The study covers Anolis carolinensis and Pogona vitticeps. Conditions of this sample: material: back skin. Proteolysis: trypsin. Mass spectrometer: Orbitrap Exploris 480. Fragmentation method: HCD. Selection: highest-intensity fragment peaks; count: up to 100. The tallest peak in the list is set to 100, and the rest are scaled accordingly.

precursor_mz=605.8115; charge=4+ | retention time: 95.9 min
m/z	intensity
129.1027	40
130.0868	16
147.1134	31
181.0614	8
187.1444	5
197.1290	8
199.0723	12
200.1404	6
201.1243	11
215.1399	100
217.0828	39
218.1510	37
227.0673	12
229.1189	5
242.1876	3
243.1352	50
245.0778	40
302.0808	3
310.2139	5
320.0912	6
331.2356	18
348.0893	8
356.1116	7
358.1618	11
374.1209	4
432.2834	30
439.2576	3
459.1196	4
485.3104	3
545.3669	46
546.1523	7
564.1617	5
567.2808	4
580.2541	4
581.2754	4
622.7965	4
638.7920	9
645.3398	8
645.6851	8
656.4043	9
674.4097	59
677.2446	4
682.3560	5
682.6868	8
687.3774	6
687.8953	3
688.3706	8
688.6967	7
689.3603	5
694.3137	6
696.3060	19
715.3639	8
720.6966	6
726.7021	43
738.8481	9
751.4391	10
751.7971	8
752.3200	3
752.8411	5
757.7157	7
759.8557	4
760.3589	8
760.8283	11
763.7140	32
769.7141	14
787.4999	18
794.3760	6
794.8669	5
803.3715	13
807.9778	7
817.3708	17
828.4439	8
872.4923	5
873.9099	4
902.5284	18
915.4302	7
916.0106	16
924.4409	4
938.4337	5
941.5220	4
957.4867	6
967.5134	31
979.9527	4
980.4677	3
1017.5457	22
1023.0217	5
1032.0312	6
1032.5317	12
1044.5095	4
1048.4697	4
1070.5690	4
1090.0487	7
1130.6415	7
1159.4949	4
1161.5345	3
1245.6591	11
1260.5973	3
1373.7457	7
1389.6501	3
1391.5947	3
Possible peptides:
1) LEDECSELKKDIDDLELTLAK: 50%
2) LEDECSELKKDIDDLEITLAK: 50%
The sequence fits with Ile and with Leu.
Neutral mass: 2419.217 Da
Fragment matches for the leading candidate: y1-H2O 129.1027, y1-NH3 130.0868, y1 147.1134, int SE-H2O 199.0723, y2-H2O 200.1404, y2-NH3 201.1243, a2 215.1399, int SE 217.0828, y2 218.1510, int ED-H2O 227.0673, int DI 229.1189, int LK 242.1876, b2 243.1352, int ED 245.0778, int ECS-H2O 302.0808, int ECS 320.0912, y3 331.2356, int DEC 348.0893, int EDE-H2O 356.1116, b3 358.1618, int EDE 374.1209, y4 432.2834, int LKKD 485.3104, y5 545.3669, y17+++ 645.3398, y6-H2O 656.4043, y6 674.4097, b6 677.2446, y12++ 687.3774, y19+++ 726.7021, y13++ 751.4391, b13++ 759.8557, b13++ isotope 760.3589, y20+++ 769.7141, y7 787.4999, y14++ 807.9778, b14++ 817.3708, y15++ 872.4923, b15++ 873.9099, y8 902.5284, y16++ 916.0106, b16++ 938.4337, y17++ 967.5134, y9 1017.5457, y18-H2O++ 1023.0217, y18++ 1032.0312, y18++ isotope 1032.5317, y10 1130.6415, y11 1245.6591, y12 1373.7457